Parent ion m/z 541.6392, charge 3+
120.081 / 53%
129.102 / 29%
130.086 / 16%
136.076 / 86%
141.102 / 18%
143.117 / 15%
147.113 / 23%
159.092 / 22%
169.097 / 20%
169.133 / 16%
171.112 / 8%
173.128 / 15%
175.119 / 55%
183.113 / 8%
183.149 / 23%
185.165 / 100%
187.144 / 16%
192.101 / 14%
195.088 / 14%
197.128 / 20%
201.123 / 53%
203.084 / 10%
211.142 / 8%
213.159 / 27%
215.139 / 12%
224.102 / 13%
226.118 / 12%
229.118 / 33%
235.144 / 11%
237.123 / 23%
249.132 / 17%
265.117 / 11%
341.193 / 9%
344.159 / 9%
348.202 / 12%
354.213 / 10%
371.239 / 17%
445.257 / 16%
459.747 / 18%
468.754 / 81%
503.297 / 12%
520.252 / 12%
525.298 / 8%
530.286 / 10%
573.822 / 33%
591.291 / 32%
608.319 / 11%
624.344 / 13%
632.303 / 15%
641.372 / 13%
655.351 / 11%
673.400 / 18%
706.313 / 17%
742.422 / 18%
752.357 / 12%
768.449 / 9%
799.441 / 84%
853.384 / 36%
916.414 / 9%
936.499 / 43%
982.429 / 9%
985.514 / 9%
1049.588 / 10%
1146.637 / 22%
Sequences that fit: {"IVYTPLHGTGNVPVR": "99%"}
Modifications: none
Chemical formula: C74H119N21O20
Theoretical neutral mass: 1621.8940 Da
Intensity explained: 53%
Precursor neutral mass: 1621.896 Da
Order taken from the database: I1-V2, G10-V12, P13-V14
Assignments:
m/z 185.165: a2
m/z 136.076: imm Y
m/z 799.441: y8
m/z 468.754: y9++
m/z 175.119: y1
m/z 936.499: y9
m/z 573.822: y11++
m/z 213.159: b2
m/z 237.123: internal YT-CO
m/z 183.149: internal PL-CO
m/z 1146.637: y11
m/z 197.128: internal VP
m/z 459.747: y9-H2O++
m/z 742.422: y7
m/z 371.239: y3
m/z 169.133: internal VP-CO
m/z 195.088: internal HG
m/z 641.372: y6
m/z 624.344: y12++
m/z 348.202: internal PLH
m/z 265.117: internal YT
m/z 1049.588: y10
m/z 354.213: y3-NH3
m/z 211.142: internal PL
m/z 525.298: y10++

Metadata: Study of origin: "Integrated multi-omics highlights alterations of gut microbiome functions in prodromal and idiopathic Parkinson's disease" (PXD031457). Recorded for this sample: organism: human gut metagenome; material: feces. Protease used: trypsin. Spectra were acquired on Q Exactive HF.